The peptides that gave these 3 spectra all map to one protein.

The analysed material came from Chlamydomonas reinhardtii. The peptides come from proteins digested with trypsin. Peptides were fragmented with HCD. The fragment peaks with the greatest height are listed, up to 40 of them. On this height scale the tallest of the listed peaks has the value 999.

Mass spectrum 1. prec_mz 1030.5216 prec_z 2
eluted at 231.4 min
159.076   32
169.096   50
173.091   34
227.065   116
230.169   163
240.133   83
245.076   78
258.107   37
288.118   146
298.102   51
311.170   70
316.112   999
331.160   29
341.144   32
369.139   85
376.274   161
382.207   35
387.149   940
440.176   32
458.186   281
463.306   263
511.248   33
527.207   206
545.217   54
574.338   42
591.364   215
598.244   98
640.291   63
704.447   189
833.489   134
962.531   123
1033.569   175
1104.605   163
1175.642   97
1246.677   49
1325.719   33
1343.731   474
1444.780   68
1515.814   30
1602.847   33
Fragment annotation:
ion	m/z
b3	316.112
b4	387.149
y11	1343.731
b5	458.186
y2	463.306
y3	591.364
b6-H2O	527.207
y4	704.447
y7	1033.569
tag ion	230.169
y8	1104.605
y1	376.274
a3	288.118
y5	833.489
y6	962.531
b2-H2O	227.065
b7-H2O	598.244
y9	1175.642
b4-H2O	369.139
int(PAA)	240.133
b2	245.076
int(PAAA)	311.170
y12	1444.780
b6	545.217
b3-H2O	298.102
int(PA)	169.096
y10	1246.677
y3-NH3	574.338
int(DAA)	258.107
int(PAAAA)	382.207
int(AT)	173.091
int(PAAAAE)	511.248
y14	1602.847
y11-H2O	1325.719
int(AS)	159.076
b5-H2O	440.176
y13	1515.814
int(ASAT)	331.160
Possible peptides:
1. (ac)-SDAAASATPAAAAEELQSK(tmt) | 99%

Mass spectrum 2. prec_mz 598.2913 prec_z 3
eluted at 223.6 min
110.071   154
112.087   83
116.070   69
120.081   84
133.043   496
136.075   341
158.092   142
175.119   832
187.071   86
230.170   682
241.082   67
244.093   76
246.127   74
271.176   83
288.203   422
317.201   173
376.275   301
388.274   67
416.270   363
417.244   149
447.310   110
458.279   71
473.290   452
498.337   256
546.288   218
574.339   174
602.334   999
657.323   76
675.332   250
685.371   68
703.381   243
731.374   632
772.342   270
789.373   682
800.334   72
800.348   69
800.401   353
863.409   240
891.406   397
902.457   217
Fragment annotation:
ion	m/z
b4	602.334
y1	175.119
y6	789.373
tag ion	230.170
b5	731.374
Imm-C(cam)	133.043
b3	473.290
y2	288.203
b6	891.406
b2	416.270
y6-NH3	772.342
y5	675.332
a5	703.381
a6	863.409
y4	546.288
y7	902.457
a4	574.339
b1	317.201
y3	417.244
y1-NH3	158.092
int(GE)	187.071
Imm-R-NH3	112.087
y2-NH3	271.176
y5-H2O	657.323
int(NE)	244.093
a2	388.274
Possible peptides:
1. (tmt)-SVGEEC(cam)INEEELR | 99%

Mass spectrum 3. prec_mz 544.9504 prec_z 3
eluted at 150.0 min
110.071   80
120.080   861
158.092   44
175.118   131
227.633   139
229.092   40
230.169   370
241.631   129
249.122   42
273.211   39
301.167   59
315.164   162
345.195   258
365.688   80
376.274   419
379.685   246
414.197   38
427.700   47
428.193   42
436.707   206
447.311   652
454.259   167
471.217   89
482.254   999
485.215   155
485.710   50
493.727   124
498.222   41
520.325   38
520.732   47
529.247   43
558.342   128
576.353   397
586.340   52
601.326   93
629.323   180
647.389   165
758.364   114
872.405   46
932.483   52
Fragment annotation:
ion	m/z
b2	482.254
Imm-F	120.080
y2	447.311
y1	376.274
y3	576.353
tag ion	230.169
b1	345.195
b4 2+	379.685
b5 2+	436.707
b3	629.323
a2	454.259
y4	647.389
b3 2+	315.164
b6-NH3 2+	485.215
b2 2+	241.631
y3-H2O	558.342
b6 2+	493.727
b4	758.364
a3	601.326
Imm-H	110.071
b7-NH3 2+	520.732
b5-H2O 2+	427.700
b5	872.405
b7 2+	529.247
b5-NH3 2+	428.193
int(NN)	229.092
Possible peptides:
1. (tmt)-DHFENNAEAK(tmt) | 99%

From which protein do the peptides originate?
tyrosine--tRNA ligase (CHLRE_03g145727v5, A0A2K3DVA7).

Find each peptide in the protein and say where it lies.
SDAAASATPAAAAEELQSK (2-20), SVGEECINEEELR (51-63), DHFENNAEAK (366-375).

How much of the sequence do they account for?
11% of the sequence (42 out of 388 residues).